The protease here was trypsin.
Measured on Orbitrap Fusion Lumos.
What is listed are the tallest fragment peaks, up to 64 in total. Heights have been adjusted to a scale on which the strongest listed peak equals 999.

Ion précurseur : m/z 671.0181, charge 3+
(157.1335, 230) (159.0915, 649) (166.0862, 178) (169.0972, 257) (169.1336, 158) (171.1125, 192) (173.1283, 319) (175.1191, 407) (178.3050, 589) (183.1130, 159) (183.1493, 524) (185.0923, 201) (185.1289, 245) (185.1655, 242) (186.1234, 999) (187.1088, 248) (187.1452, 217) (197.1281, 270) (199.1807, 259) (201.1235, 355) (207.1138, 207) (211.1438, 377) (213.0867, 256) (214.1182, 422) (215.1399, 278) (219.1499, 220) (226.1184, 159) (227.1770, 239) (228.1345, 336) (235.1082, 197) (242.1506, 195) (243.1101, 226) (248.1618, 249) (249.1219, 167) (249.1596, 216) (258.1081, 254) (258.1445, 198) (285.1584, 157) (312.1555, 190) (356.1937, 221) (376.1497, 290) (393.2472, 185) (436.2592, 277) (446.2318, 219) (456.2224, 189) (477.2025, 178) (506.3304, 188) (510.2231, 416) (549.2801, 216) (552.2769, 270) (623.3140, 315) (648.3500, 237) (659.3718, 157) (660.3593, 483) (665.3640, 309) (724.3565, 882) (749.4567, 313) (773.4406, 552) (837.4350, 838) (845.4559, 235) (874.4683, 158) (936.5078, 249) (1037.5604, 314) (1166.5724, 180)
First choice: NVGNAILYETVLTIM(ox)DTK (99%)
PTMs: oxidation on M15
Theoretical neutral mass: 2010.0343 Da
Precursor error: -0.9 ppm
Bond coverage: 10 of 17
Measured neutral mass: 2010.032 Da
Fragment matches: 248.16 [y2], 510.22 [y4], 623.31 [y5], 312.16 [y5 2+], 724.36 [y6], 837.44 [y7], 936.51 [y8], 1037.56 [y9], 214.12 [b2], 456.22 [b5], 845.46 [b8], 660.36 [y6-CH4SO], 773.44 [y7-CH4SO], 552.28 [b6-NH3], 665.36 [b7-NH3], 186.12 [a2], 243.11 [int. GNA], 356.19 [int. GNAI], 477.20 [int. TIM(ox)D]